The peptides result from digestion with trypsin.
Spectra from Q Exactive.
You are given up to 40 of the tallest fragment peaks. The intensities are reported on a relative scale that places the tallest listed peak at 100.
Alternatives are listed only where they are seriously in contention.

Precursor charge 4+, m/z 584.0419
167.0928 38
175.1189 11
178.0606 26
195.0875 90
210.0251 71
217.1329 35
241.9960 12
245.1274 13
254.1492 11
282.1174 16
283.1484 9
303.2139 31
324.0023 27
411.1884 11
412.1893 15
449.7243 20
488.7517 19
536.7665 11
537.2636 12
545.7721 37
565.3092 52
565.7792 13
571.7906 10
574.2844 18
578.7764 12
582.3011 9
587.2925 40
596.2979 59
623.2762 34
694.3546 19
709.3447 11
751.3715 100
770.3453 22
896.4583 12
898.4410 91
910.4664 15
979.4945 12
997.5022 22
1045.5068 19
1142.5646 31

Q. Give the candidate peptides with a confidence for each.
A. GHSN(+0.98)GRVPGLNTPFFGEFDRK
Conf.: 90%

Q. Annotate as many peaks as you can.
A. {"y2+": 303.2139, "y4+": 565.3092, "y5+": 694.3546, "y6+": 751.3715, "y7+": 898.4410, "y7++": 449.7243, "y8+": 1045.5068, "y9+": 1142.5646, "y9++": 571.7906, "b2+": 195.0875, "b3+": 282.1174, "b7+": 709.3447, "b10++": 488.7517, "b11++": 545.7721, "b12++": 596.2979, "b11-H2O++": 536.7665, "b11-NH3++": 537.2636, "b12-H2O++": 587.2925, "a2+": 167.0928, "internal PF-CO": 217.1329, "internal PF": 245.1274, "internal VPG": 254.1492}

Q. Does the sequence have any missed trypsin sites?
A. Yes, 2; the enzyme did not cut after R6 and R20.

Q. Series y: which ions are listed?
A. y2, y4, y5, y6, y7, y8 and y9.